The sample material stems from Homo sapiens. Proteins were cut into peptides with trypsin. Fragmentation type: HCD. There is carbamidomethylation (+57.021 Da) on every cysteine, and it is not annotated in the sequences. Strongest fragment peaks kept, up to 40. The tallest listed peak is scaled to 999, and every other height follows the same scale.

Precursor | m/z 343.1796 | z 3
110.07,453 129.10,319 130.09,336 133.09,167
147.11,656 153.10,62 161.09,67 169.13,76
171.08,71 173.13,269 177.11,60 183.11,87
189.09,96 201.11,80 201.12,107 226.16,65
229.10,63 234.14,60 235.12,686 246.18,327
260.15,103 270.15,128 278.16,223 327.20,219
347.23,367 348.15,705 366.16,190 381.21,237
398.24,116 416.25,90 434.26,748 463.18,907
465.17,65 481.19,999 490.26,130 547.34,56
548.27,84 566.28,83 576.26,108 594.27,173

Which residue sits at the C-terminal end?
The residue is lysine (K).

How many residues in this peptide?
Number of residues: 9.

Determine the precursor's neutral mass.
1026.517 Da, from (m/z − 1.00728) × 3.

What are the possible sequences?
1) HPMDLSTVK (prob. 0.99)

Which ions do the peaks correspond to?
481.19 → b(4)
463.18 → b(4)-H2O
434.26 → y(4)
348.15 → b(3)-H2O
235.12 → b(2)
147.11 → y(1)
110.07 → imm H
347.23 → y(3)
130.09 → y(1)-NH3
246.18 → y(2)
129.10 → y(1)-H2O
173.13 → internal LS-CO
366.16 → b(3)
594.27 → b(5)
576.26 → b(5)-H2O
201.12 → internal LS
189.09 → internal ST
416.25 → y(4)-H2O
183.11 → internal LS-H2O
566.28 → a(5)
201.11 → internal PM-CO
171.08 → internal ST-H2O
161.09 → internal ST-CO
229.10 → internal PM
547.34 → y(5)

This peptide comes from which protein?
Bromodomain-containing protein 2 (BRD2, P25440), residues 392 to 400 (not unique: other genes encoding it, 1).

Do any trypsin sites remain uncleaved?
No missed cleavages.

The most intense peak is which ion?
m/z 481.19: b(4), the first 4 residues (HPMD), charge 1+.